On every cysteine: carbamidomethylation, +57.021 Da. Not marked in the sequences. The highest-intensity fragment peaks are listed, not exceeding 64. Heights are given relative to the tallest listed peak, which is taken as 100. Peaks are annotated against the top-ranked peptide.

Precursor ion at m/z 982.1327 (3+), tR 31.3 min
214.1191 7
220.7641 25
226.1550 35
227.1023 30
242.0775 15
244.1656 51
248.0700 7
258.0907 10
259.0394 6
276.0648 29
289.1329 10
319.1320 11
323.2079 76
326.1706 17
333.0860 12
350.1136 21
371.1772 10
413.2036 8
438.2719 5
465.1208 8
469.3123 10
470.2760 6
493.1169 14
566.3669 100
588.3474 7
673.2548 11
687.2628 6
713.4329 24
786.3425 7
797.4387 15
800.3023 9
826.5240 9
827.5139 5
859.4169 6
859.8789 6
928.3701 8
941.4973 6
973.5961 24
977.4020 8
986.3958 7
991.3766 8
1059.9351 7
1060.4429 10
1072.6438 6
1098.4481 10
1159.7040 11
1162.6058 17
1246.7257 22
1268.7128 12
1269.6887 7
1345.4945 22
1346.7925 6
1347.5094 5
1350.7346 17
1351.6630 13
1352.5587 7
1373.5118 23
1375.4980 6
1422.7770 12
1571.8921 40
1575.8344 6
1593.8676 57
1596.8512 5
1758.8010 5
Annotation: y2-H2O at 226.1550, y2 at 244.1656, a2 at 248.0700, internal PC at 258.0907, b2 at 276.0648, internal CK at 289.1329, internal PPK at 323.2079, b3 at 333.0860, internal PCI at 371.1772, a4 at 465.1208, y4 at 469.3123, internal FPPK at 470.2760, b4 at 493.1169, y5 at 566.3669, y6 at 713.4329, y14 2+ at 797.4387, b13 2+ at 800.3023, y7 at 826.5240, b16-NH3 2+ at 928.3701, y8 at 973.5961, b17-H2O 2+ at 977.4020, b17 2+ at 986.3958, b8 at 991.3766, b18 2+ at 1059.9351, b18 2+ iso1 at 1060.4429, y9 at 1072.6438, y10 at 1159.7040, y20 2+ at 1162.6058, y11 at 1246.7257, y14-H2O at 1575.8344, y14 at 1593.8676
Call: DCGCKPCICTVPEVSSVFIFPPKPK with a sodium ion in place of a proton (+21.982 Da); the site is not settled, probability 0.90
Neutral mass: 2943.376 Da

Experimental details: Origin (species): Saccharomyces cerevisiae. Experimental condition: strain: BY4741; material: anti-HA immunoprecipitate of cell lysate; genotype: rub1 deletion expressing HA-tagged P. falciparum NEDD8; treatment: anti-HA immunoprecipitation; medium: YPD; extract: in-gel tryptic digest. Proteins were cut into peptides with trypsin. Spectra were recorded on Q Exactive HF using HCD fragmentation.